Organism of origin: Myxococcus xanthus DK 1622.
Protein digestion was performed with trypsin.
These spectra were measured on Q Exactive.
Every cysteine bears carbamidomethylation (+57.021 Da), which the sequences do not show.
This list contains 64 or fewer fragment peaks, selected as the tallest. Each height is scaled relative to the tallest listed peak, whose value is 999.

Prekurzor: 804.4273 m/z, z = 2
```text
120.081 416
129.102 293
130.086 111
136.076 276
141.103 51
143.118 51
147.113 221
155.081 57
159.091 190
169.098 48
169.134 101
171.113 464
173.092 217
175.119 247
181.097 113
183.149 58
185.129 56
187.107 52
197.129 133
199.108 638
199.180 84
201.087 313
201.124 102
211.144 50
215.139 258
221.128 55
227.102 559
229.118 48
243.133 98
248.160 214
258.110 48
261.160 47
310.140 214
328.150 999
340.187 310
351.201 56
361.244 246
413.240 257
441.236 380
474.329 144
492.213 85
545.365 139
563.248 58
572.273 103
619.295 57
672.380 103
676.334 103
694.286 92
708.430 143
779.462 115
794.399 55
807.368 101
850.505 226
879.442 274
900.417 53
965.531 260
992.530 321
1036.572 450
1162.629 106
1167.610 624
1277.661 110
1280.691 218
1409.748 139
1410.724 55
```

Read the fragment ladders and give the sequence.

The 2+ precursor at m/z 804.4273 corresponds to a neutral mass of 1606.840 Da.

y ions: C-terminus first, starting mass water plus a proton (19.018):
y1 147.113: +128.095 = K
y2 248.160: +101.047 = T
y3 361.244: +113.084 = L/I
y4 474.329: +113.085 = L/I
y5 545.365: +71.036 = A
y6 708.430: +163.065 = Y
y7 779.462: +71.032 = A
y8 850.505: +71.043 = A
y9 965.531: +115.026 = D
y10 1036.572: +71.041 = A
y11 1167.610: +131.038 = M
y12 1280.691: +113.081 = L/I
y13 1409.748: +129.057 = E
From the last y ion to the intact peptide (MH+): 198.10 = a gap that fits P + T (order open)

b series from the N-terminal end, starting value H+ (1.007):
b2 199.108: +198.101 = a gap that fits P + T (order open)
b3 328.150: +129.042 = E
b4 441.236: +113.086 = L/I
b5 572.273: +131.037 = M
b ion 900.417: +328.144 = residues not identified by this step

Partial sequence: {198.101}ELMADAAYALLTK. I and L are not distinguished.

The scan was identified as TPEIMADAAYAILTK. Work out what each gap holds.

The gap of 198.101 is TP, calculated 198.100.
Total: 1606.828 Da calculated, 1606.840 Da from the precursor.

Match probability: 90%
Peaks accounted for: 147.113 y1, 248.160 y2, 361.244 y3, 474.329 y4, 545.365 y5, 708.430 y6, 779.462 y7, 850.505 y8, 965.531 y9, 1036.572 y10, 1167.610 y11, 1280.691 y12, 1409.748 y13, 199.108 b2, 328.150 b3, 441.236 b4, 572.273 b5, 900.417 b9, 129.102 y1-H2O, 130.086 y1-NH3, 181.097 b2-H2O, 310.140 b3-H2O, 171.113 a2, 413.240 a4, 185.129 internal AI, 197.129 internal LT-H2O, 215.139 internal LT, 227.102 internal PE, 243.133 internal EI, 258.110 internal ADA, 340.187 internal PEI, 136.076 immonium Y